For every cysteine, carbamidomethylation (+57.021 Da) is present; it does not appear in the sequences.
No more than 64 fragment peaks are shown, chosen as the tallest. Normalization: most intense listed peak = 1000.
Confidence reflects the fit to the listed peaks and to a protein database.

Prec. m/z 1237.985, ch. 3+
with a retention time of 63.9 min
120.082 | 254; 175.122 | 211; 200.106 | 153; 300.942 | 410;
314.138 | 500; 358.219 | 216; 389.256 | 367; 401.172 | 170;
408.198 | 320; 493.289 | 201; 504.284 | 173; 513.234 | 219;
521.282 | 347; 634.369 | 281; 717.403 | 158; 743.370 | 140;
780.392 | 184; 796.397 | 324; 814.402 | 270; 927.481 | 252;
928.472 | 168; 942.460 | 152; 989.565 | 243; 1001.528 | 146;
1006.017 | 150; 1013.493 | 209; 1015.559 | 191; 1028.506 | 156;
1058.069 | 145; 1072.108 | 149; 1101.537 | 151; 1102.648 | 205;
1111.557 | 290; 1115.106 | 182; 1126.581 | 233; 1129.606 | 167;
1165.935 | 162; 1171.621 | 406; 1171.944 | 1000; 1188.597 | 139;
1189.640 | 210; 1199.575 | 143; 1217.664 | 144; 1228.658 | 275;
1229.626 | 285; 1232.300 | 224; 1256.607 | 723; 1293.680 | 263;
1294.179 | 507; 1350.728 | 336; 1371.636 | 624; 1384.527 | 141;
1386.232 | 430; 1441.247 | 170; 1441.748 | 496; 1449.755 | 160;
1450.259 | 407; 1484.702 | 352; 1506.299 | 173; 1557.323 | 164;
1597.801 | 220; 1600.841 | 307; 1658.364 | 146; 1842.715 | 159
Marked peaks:
m/z 175.122: y1 +R
m/z 389.256: y3 +TI
m/z 504.284: y4 +D
m/z 780.392: y6 +FE
m/z 927.481: y7 +F
m/z 1028.506: y8 +T
m/z 1199.575: y10 +GN
m/z 1256.607: y11 +G
m/z 1371.636: y12 +D
m/z 1484.702: y13 +I
m/z 1597.801: y14 +L
m/z 1006.017: y18++
m/z 1188.597: y21++ +HLD
m/z 1293.680: y23++ +LP
m/z 1449.755: y26++ +QAL
m/z 1506.299: y27++ +I
m/z 200.106: b3 +AGA
m/z 513.234: b6 +PTD
m/z 814.402: b9 +STI
m/z 942.460: b10 +Q
m/z 1013.493: b11 +A
m/z 1126.581: b12 +L
m/z 1001.528: b20++
m/z 1058.069: b21++ +I
m/z 1228.658: b24++ +LID
m/z 1111.557: y20-NH3++
m/z 1441.247: y26-NH3++
m/z 796.397: b9-H2O
m/z 1232.300: parent-NH3+++
m/z 314.138: int(PTD)
m/z 401.172: int(PTDS)
m/z 120.082: immonium F
m/z 1294.179: y23++ isotope
m/z 1441.748: y26-NH3++ isotope
m/z 1450.259: y26++ isotope
Best candidate: AGAPTDSTIQALLPHLDKGDILIDGGNTFFEDTIR
Conf.: 0.99
Modified residues: none | Intensity explained: 56% | Organism: Carnobacterium maltaromaticum | Order not shown by the fragments: A1-A3, P4-D6, S7-T8, L13-P14, H15-D17, K18-D20, G26-N27, F30-E31, T33-I34

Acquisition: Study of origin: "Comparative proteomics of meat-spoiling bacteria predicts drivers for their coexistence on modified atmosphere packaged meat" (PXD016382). The sample: material: bacterial cells; medium: meat simulation medium; time: exponential growth phase. Protein digestion was performed with trypsin. For these measurements the instrument was Q Exactive HF-X and fragmentation was done by HCD.